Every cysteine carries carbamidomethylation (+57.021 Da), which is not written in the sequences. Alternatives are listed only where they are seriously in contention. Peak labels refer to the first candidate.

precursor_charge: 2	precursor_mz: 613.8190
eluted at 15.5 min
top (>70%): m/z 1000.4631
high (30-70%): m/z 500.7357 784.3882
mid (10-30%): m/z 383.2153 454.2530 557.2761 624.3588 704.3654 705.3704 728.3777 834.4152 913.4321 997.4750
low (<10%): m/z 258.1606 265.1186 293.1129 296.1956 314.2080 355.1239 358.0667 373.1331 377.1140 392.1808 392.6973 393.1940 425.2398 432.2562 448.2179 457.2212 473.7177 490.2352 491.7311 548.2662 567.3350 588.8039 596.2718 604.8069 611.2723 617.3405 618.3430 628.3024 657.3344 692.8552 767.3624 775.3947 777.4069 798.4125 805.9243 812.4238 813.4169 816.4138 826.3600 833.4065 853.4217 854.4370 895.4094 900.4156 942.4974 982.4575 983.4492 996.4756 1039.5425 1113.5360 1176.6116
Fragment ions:
* 383.2153 = y3 +HAR
* 454.2530 = y4 +A
* 567.3350 = y5 +L
* 624.3588 = y6 +G
* 784.3882 = y7 +C
* 392.6973 = y7++
* 913.4321 = y8 +E
* 457.2212 = y8++
* 1000.4631 = y9 +S
* 500.7357 = y9++
* 557.2761 = y10++ +L
* 314.2080 = b3 +LLS
* 767.3624 = y7-NH3
* 448.2179 = y8-H2O++
* 982.4575 = y9-H2O
* 491.7311 = y9-H2O++
* 296.1956 = b3-H2O
* 425.2398 = b4-H2O
* 377.1140 = internal SEC
Best hit: LLSECGLAHAR, 0.99
Chemical formula: C51H87N17O16S | Calculated monoisotopic mass: 1225.6237 Da | Error: -0.2 ppm | Backbone bonds with an ion: 8 of 10 | Order not fixed by the main ion series: H9-R11

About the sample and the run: This sample is of Myxococcus xanthus DK 1622 origin. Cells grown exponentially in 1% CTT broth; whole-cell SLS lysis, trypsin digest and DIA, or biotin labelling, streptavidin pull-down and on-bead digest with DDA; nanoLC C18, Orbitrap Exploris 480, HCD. The sample: strain: DK1622 background; material: cells. Protein cleavage by trypsin. Spectra from Orbitrap Exploris 480, fragmentation method HCD.